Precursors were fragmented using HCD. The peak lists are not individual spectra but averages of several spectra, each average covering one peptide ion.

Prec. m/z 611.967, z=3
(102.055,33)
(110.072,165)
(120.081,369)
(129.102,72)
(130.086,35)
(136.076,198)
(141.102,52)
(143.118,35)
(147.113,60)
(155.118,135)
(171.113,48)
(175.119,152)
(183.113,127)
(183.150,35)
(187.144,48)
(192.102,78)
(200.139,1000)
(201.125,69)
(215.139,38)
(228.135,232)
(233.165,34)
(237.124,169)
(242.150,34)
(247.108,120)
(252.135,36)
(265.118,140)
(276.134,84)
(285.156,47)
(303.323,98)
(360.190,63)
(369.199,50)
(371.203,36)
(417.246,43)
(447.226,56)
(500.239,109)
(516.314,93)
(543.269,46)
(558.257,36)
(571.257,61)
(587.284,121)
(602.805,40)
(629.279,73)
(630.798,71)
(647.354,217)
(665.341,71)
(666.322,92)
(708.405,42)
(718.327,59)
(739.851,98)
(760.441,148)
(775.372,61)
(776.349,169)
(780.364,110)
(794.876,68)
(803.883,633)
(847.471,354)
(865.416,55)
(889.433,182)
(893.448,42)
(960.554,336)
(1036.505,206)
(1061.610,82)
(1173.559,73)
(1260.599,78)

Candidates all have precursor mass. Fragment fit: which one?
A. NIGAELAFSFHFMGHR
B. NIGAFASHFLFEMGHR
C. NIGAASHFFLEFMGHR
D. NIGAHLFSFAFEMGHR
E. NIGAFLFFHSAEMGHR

Pick B, NIGAFASHFLFEMGHR. Count the b and y ions that match: 8 for A, 17 for B, 11 for C, 10 for D and 10 for E.

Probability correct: 0.99
Identified fragments: 102.055: imm E; 110.072: imm H; 120.081: imm F; 143.118: int. IG-CO; 171.113: int. IG; 175.119: y1; 200.139: a2; 228.135: b2; 242.150: int. IGA; 276.134: int. GAF; 285.156: b3; 369.199: y3; 500.239: y4; 587.284: y9++; 629.279: y5; 630.798: y10++; 666.322: y11++; 739.851: y12++; 775.372: y13++; 776.349: y6; 794.876: y14-H2O++; 803.883: y14++; 889.433: y7; 1036.505: y8; 1173.559: y9; 1260.599: y10